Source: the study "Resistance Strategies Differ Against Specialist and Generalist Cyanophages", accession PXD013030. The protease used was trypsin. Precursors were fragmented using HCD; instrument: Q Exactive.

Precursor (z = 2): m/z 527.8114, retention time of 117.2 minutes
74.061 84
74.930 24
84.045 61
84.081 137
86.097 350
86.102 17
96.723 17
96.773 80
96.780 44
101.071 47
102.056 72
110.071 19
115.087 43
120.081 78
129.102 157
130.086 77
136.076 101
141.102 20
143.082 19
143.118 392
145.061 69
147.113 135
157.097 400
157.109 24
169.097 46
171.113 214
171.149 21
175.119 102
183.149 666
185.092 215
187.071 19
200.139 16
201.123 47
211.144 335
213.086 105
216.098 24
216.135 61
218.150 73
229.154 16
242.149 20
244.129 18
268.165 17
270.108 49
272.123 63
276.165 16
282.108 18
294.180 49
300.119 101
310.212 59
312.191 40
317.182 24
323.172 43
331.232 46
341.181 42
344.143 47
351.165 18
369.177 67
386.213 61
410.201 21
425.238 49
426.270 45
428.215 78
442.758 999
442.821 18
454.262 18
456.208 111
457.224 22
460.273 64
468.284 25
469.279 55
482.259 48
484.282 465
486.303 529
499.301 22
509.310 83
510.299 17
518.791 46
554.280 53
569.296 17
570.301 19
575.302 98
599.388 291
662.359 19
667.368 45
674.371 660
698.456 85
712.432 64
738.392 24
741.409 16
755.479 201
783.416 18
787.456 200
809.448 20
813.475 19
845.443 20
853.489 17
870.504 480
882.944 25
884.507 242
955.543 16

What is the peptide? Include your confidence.
VAPIVDEIAK
Probability correct: 99%
Other possibilities: none close

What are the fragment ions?
147.113 is y1+ +K, 218.150 is y2+ +A, 331.232 is y3+ +I, 460.273 is y4+ +E, 575.302 is y5+ +D, 674.371 is y6+ +V, 787.456 is y7+ +I, 884.507 is y8+ +P, 442.758 is y8++, 955.543 is y9+ +A, 171.113 is b2+ +VA, 268.165 is b3+ +P, 129.102 is y1-H2O+, 130.086 is y1-NH3+, 200.139 is y2-H2O+, 201.123 is y2-NH3+, 143.118 is a2+, 310.212 is int(PIV), 344.143 is int(VDE), 425.238 is int(PIVD), 457.224 is int(IVDE), 554.280 is int(PIVDE), 667.368 is int(PIVDEI), 84.045 is imm(E-H2O), 84.081 is imm(K-NH3), 86.097 is imm(L/I), 102.056 is imm(E)

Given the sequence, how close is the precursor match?
The theoretical value, m/z 527.8108, yields a relative error of +1.2 ppm.

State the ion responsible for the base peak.
The ion at m/z 442.758 is y8++, corresponding to the last 8 residues (PIVDEIAK), charge 2+.